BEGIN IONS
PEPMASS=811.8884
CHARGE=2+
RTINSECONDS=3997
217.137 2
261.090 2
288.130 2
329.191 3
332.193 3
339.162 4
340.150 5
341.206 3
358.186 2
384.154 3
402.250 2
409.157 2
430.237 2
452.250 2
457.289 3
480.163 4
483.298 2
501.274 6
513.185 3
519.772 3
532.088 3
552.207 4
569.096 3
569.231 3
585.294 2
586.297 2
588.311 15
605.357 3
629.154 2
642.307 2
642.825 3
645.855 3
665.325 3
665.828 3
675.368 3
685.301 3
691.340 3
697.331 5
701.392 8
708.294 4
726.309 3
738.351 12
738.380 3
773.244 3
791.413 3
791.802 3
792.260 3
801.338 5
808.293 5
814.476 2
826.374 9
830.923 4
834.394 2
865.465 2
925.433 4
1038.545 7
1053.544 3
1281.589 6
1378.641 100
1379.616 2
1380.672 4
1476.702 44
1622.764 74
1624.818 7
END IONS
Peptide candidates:
1) FPPPMQVENYASSR	90%
Mods: none
Elemental formula: C72H107N19O22S
Mass error: +3.9 ppm
Explained intensity: 47%
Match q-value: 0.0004
Protein: Probable nucleoporin C890.06 (SPAC890.06, Q9URX8)
Measured neutral mass: 1621.762 Da
Order not fixed by the main ion series: P4-Q6, N9-R14
Marked peaks: 697.331: y6+; 826.374: y7+; 925.433: y8+; 1281.589: y11+; 1378.641: y12+; 738.351: y13++; 217.137: a2+; 1622.764: p+

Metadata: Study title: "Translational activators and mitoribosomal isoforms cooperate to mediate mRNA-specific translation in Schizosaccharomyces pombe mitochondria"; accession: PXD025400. Sample source (organism): Schizosaccharomyces pombe 927. The sample: material: mitochondria; extract: anti-cMyc immunoprecipitate. The sample was digested using trypsin. Acquired on timsTOF Pro.